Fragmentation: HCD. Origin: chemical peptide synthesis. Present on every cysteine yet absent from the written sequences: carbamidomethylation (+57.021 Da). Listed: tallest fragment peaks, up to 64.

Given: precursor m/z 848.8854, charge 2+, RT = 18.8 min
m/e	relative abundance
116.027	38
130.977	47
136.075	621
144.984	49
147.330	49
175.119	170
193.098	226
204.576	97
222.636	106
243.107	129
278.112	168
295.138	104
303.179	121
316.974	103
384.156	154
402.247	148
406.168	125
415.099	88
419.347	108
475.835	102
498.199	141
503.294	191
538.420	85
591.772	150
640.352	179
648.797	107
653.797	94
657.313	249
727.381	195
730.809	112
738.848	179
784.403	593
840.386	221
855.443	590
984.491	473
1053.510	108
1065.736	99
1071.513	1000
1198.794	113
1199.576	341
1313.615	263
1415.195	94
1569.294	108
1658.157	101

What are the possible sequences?
GYYNQSEAGSHTVQR - 0.99

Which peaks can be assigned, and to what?
1071.51 y10, 136.08 imm Y, 784.40 y7, 855.44 y8, 984.49 y9, 1199.58 y11, 1313.62 y12, 657.31 y12++, 193.10 a2, 840.39 precursor-NH3++, 727.38 y6, 503.29 y4, 738.85 y13++, 640.35 y5, 175.12 y1, 278.11 int(YN), 384.16 b3, 591.77 y11-NH3++, 402.25 y3, 498.20 b4, 243.11 int(NQ), 303.18 y2, 1053.51 y10-H2O, 648.80 y12-NH3++

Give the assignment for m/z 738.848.
What appears at m/z 738.848 is y13++, namely the last 13 residues (YNQSEAGSHTVQR), charge 2+.

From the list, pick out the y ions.
y1, y2, y3, y4, y5, y6, y7, y8, y9, y10, y11, y12 and y13.

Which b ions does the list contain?
b3 and b4.

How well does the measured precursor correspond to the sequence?
Referenced to the computed m/z of 848.8873, the error is -2.3 ppm.